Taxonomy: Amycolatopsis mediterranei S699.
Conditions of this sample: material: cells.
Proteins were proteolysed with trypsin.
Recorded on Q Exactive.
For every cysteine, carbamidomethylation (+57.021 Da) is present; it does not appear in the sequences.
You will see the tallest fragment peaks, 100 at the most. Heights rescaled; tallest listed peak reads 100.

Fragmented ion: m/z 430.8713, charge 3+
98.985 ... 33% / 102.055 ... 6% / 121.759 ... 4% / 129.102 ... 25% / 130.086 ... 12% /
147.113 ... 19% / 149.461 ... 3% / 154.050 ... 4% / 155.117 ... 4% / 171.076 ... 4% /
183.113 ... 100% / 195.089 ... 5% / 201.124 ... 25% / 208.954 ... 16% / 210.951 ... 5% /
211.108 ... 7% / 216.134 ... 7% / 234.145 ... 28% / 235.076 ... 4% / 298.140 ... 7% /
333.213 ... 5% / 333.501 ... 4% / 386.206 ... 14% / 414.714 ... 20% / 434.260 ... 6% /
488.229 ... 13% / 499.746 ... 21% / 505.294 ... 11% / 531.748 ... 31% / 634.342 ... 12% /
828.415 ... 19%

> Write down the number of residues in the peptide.
12 amino acid residues.

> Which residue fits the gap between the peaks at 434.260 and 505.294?
The gap amounts to 71.034; the matching residue is alanine (A) at residue mass 71.037.

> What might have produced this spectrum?
EVSM[Oxidation]GHEATVSK (confidence 99%)

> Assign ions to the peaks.
147.113 -> y1+ +K, 234.145 -> y2+ +S, 333.213 -> y3+ +V, 434.260 -> y4+ +T, 505.294 -> y5+ +A, 634.342 -> y6+ +E, 386.206 -> y7++ +H, 828.415 -> y8+ +G, 414.714 -> y8++, 488.229 -> y9++ +M[Oxidation], 531.748 -> y10++ +S, 129.102 -> y1-H2O+, 130.086 -> y1-NH3+, 216.134 -> y2-H2O+, 499.746 -> y10-CH4SO++, 211.108 -> b2-H2O+, 298.140 -> b3-H2O+, 102.055 -> a1+, 201.124 -> a2+, 195.089 -> GH internal, 235.076 -> SM[Oxidation] internal